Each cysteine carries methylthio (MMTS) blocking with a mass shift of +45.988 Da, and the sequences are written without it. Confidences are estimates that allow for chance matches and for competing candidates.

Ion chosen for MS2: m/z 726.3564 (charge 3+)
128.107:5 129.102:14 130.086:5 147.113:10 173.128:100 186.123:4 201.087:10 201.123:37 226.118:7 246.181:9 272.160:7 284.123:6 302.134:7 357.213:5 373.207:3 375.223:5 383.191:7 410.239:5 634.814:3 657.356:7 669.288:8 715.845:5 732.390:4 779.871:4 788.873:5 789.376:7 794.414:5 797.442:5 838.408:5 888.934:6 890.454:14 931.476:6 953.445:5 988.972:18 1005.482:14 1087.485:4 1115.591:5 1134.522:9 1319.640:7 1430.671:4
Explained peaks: 173.128: a_2, 201.123: b_2, 988.972: y_19++, 890.454: y_9, 129.102: y_1-H2O, 1005.482: y_10, 201.087: AE internal, 147.113: y_1, 246.181: y_2, 1134.522: y_11, 272.160: b_3, 383.191: b_4-H2O, 657.356: y_6-H2O, 1319.640: y_13, 302.134: AET internal, 789.376: y_15++ M+1, 888.934: y_17++, 284.123: AET-H2O internal, 838.408: y_16++, 953.445: y_18++, 788.873: y_15++, 715.845: y_14-NH3++, 357.213: y_3-H2O, 130.086: y_1-NH3, 375.223: y_3, 779.871: y_15-H2O++, 732.390: y_7, 186.123: GK internal, 1430.671: y_14-NH3
Sequence: TVAETVEQGKEN[Deamidated]GTGSNVEVK - 0.99
PTMs: deamidation on N12
Error: -1.0 ppm
Intensity explained: 86%
Bond coverage: 13 of 20
Source protein: DNA topoisomerase (AXG93_4448s1080, A0A176VDQ8)
Position in protein: 964-984
Observed mass: 2176.047 Da
Order taken from the database: T1-V2, E7-Q8, G9-K10, G13-T14, G15-V18

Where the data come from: This sample is of Marchantia polymorpha origin. Protein digestion was performed with trypsin. The measurements used Orbitrap Exploris 480 as the mass spectrometer and HCD for fragmentation.